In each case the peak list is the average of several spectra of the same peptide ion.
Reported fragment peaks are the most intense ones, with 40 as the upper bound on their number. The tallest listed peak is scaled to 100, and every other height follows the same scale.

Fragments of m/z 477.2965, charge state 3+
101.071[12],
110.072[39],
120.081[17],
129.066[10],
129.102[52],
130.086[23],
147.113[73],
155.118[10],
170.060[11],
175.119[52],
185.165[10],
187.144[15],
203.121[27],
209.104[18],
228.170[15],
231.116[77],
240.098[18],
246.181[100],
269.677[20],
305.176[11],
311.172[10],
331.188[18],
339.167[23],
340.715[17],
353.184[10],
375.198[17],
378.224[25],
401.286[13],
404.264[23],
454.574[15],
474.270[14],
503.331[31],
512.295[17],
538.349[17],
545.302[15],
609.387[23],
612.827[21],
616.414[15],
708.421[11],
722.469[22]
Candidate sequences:
- VQRQPVIAHLIR | 99%
PTMs: none
Molecular formula: C64H112N22O15
Calculated mass: 1428.8678 Da
Bonds covered: 7 of 11
Taxon: Escherichia coli
Peak assignments:
101.071[12] <immonium Q>,
110.072[39] <immonium H>,
120.081[17] <unknown>,
129.066[10] <unknown>,
129.102[52] <unknown>,
130.086[23] <unknown>,
147.113[73] <unknown>,
155.118[10] <unknown>,
170.060[11] <unknown>,
175.119[52] <y1+>,
185.165[10] <unknown>,
187.144[15] <unknown>,
203.121[27] <unknown>,
209.104[18] <unknown>,
228.170[15] <unknown>,
231.116[77] <unknown>,
240.098[18] <unknown>,
246.181[100] <unknown>,
269.677[20] <y4++>,
305.176[11] <b5++>,
311.172[10] <unknown>,
331.188[18] <unknown>,
339.167[23] <unknown>,
340.715[17] <unknown>,
353.184[10] <unknown>,
375.198[17] <unknown>,
378.224[25] <unknown>,
401.286[13] <y3+>,
404.264[23] <unknown>,
454.574[15] <unknown>,
474.270[14] <unknown>,
503.331[31] <unknown>,
512.295[17] <b4+>,
538.349[17] <y4+>,
545.302[15] <unknown>,
609.387[23] <y5+>,
612.827[21] <unknown>,
616.414[15] <unknown>,
708.421[11] <b6+>,
722.469[22] <y6+>

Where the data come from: The sample originates from Escherichia coli. The fragments were produced by HCD.